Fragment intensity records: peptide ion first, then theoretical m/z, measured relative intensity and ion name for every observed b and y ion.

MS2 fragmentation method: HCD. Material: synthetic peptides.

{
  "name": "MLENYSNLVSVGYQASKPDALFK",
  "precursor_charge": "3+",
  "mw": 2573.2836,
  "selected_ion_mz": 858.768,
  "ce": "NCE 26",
  "ms2": [[147.113, 6, "y1"], [245.132, 59, "b2"], [294.181, 13, "y2"], [374.174, 24, "b3"], [407.265, 4, "y3"], [478.302, 8, "y4"], [488.217, 12, "b4"], [651.281, 14, "b5"], [662.848, 18, "y12^2"], [690.382, 23, "y6"], [712.383, 13, "y13^2"], [738.313, 3, "b6"], [755.899, 60, "y14^2"], [805.433, 58, "y15^2"], [818.477, 4, "y7"], [861.975, 22, "y16^2"], [905.509, 12, "y8"], [918.996, 35, "y17^2"], [962.512, 100, "y18^2"], [965.440, 5, "b8"], [976.546, 10, "y9"], [1044.044, 50, "y19^2"], [1064.508, 4, "b9"], [1101.066, 65, "y20^2"], [1104.605, 9, "y10"], [1165.587, 60, "y21^2"], [1214.596, 3, "b22^2"], [1222.129, 8, "y22^2"], [1267.668, 7, "y11"], [1324.690, 24, "y12"], [1423.758, 6, "y13"], [1510.790, 20, "y14"], [1609.858, 4, "y15"]]
}

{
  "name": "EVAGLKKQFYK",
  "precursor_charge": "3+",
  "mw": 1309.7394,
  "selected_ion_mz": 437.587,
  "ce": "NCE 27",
  "ms2": [[147.113, 6, "y1"], [229.118, 3, "b2"], [310.176, 4, "y2"], [357.203, 1, "y5^2"], [421.250, 11, "y6^2"], [457.245, 4, "y3"], [477.792, 8, "y7^2"], [506.303, 46, "y8^2"], [541.821, 100, "y9^2"], [582.824, 5, "b10^2"], [585.303, 4, "y4"], [591.356, 5, "y10^2"], [713.398, 6, "y5"], [841.493, 3, "y6"]]
}

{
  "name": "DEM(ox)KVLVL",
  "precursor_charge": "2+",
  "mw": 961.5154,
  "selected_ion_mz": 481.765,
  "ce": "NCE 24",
  "ms2": [[132.102, 58, "y1"], [231.170, 34, "y2"], [245.077, 13, "b2"], [310.141, 1, "b5^2"], [344.254, 2, "y3"], [366.683, 17, "b6^2"], [392.112, 6, "b3"], [416.218, 23, "b7^2"], [424.252, 2, "y7^2"], [520.207, 4, "b4"], [571.418, 7, "y5"], [619.276, 22, "b5"], [718.453, 19, "y6"], [732.360, 100, "b6"], [831.428, 74, "b7"]]
}

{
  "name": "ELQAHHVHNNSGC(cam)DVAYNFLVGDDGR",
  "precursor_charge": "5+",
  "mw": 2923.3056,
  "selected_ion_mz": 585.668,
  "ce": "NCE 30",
  "ms2": [[175.119, 3, "y1"], [232.140, 32, "y2"], [243.134, 1, "b2"], [309.646, 7, "y6^2"], [347.167, 25, "y3"], [371.193, 2, "b3"], [462.194, 8, "y4"], [519.216, 100, "y5"], [533.895, 8, "b14^3"], [579.289, 5, "b5"], [590.597, 2, "b16^3"], [590.784, 5, "b10^2"], [618.284, 94, "y6"], [634.300, 2, "b11^2"], [662.811, 10, "b12^2"], [716.347, 2, "b6"], [731.368, 28, "y7"], [731.989, 7, "b19^3"], [742.826, 6, "b13^2"], [800.339, 87, "b14^2"], [815.416, 6, "b7"], [849.874, 34, "b15^2"], [878.437, 10, "y8"], [885.392, 57, "b16^2"], [952.475, 2, "b8"], [966.924, 10, "b17^2"], [992.480, 6, "y9"], [1023.945, 18, "b18^2"], [1097.480, 4, "b19^2"]]
}